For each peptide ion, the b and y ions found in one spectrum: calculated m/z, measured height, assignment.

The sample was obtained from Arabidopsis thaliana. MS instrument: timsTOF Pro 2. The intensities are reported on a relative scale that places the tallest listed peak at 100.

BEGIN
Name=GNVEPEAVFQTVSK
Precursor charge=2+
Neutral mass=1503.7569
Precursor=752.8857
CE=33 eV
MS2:
271.140,72 [b3];
400.183,100 [b4];
709.388,37 [y6];
879.493,62 [y8];
1008.536,52 [y9];
1105.589,61 [y10]
END

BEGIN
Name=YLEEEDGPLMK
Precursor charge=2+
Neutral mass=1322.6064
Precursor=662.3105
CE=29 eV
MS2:
535.240,41 [b4];
545.312,43 [y5];
660.339,37 [y6];
664.282,52 [b5];
789.381,43 [y7];
918.424,100 [y8];
1047.466,48 [y9];
1160.550,28 [y10]
END

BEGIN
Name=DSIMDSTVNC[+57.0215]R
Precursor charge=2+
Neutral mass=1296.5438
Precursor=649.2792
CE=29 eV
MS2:
316.150,72 [b3];
447.191,84 [b4];
449.193,6 [y3];
548.261,55 [y4];
649.309,42 [y5];
736.341,57 [y6];
851.368,37 [y7];
982.408,100 [y8]
END